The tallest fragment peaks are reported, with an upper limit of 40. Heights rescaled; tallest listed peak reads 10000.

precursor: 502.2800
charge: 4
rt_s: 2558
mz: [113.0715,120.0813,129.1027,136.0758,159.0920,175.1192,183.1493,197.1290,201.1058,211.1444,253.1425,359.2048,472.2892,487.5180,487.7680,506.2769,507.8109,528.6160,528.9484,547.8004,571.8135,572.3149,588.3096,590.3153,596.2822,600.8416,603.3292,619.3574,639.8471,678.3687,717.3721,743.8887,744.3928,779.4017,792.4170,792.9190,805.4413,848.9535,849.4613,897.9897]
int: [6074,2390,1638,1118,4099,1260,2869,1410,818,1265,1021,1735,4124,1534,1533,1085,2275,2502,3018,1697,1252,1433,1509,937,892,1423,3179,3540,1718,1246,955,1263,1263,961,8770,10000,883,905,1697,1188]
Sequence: (+42.01)-AVPLPMTVRGHWFLSPR
How sure: probable, 90%
Competing matches: none
PTMs: acetylation on the N-terminus | Theoretical neutral mass: 2005.0720 Da | Precursor error: +9.4 ppm | Intensity explained: 55% | Cleavages seen: 9 of 16 | Precursor neutral mass: 2005.091 Da | Residues the ladder does not order: A1-P3, T7-H11, S15-P16
Labelled peaks:
175.1192 y1
359.2048 y3
472.2892 y4
619.3574 y5
805.4413 y6
678.3687 y11++
743.8887 y12++
792.4170 y13++
528.6160 y13+++
848.9535 y14++
120.0813 F immonium
159.0920 W immonium
528.9484 y13+++ 13C
744.3928 y12++ 13C
792.9190 y13++ 13C
849.4613 y14++ 13C

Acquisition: The sample under study is from Homo sapiens. Digestion: trypsin. For these spectra the fragmentation method was HCD.